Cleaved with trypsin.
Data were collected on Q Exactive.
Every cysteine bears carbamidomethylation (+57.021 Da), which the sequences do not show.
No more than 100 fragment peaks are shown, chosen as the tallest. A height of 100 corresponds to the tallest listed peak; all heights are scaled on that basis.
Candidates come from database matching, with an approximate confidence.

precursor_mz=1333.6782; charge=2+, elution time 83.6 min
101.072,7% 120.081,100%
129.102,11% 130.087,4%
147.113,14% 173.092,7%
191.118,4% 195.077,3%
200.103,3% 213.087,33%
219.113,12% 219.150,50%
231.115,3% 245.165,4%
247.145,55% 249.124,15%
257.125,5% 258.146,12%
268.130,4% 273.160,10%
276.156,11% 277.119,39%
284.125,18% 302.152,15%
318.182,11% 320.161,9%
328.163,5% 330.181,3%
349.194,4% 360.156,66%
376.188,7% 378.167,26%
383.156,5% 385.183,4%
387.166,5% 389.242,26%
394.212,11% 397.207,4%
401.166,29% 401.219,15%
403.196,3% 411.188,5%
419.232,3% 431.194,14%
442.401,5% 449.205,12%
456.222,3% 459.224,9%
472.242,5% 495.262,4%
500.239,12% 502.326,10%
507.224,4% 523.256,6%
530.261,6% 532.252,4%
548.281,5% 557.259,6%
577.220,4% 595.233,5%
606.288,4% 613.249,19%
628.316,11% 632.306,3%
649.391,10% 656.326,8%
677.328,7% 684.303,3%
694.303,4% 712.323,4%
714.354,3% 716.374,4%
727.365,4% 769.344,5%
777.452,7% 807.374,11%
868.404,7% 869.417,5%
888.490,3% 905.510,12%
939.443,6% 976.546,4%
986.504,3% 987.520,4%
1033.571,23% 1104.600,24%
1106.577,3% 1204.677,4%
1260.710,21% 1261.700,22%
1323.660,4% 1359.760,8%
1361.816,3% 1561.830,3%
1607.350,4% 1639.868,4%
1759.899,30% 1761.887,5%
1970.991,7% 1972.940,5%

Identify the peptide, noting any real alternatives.
FVFETAPDPTSDVGVAGAQQFILEK
Confidence: confident
Alternatives: none found

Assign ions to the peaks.
101.072 = Q immonium | 120.081 = F immonium | 129.102 = y1-H2O | 130.087 = y1-NH3 | 147.113 = y1 | 173.092 = internal TA | 200.103 = internal AQ | 213.087 = internal PD | 219.150 = a2 | 247.145 = b2 | 249.124 = internal FE-CO | 257.125 = internal QQ | 258.146 = y2-H2O | 276.156 = y2 | 277.119 = internal FE | 284.125 = internal APD | 328.163 = internal AQQ | 360.156 = internal FET-H2O | 376.188 = internal VFE | 378.167 = internal FET | 385.183 = internal GAQQ | 389.242 = y3 | 394.212 = b3 | 401.166 = internal DPTS | 411.188 = internal PDPT | 449.205 = internal FETA | 495.262 = a4 | 500.239 = internal PTSDV | 502.326 = y4 | 523.256 = b4 | 557.259 = internal PTSDVG | 606.288 = b5-H2O | 613.249 = internal PDPTSD | 649.391 = y5 | 677.328 = b6-H2O | 777.452 = y6 | 888.490 = y7-NH3 | 905.510 = y7 | 976.546 = y8 | 986.504 = y19^2 | 1033.571 = y9 | 1104.600 = y10 | 1260.710 = y12 | 1359.760 = y13 | 1561.830 = y15 | 1759.899 = y17

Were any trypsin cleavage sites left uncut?
Zero.

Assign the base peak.
The peak at m/z 120.081 is F immonium: the immonium ion of phenylalanine.

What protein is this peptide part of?
DUF3798 domain-containing protein (HMPREF9195_00036, A0AA87NW78, Treponema medium), residues 213 to 237.

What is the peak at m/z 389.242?
m/z 389.242 represents y3, namely the last 3 residues (LEK), charge 1+.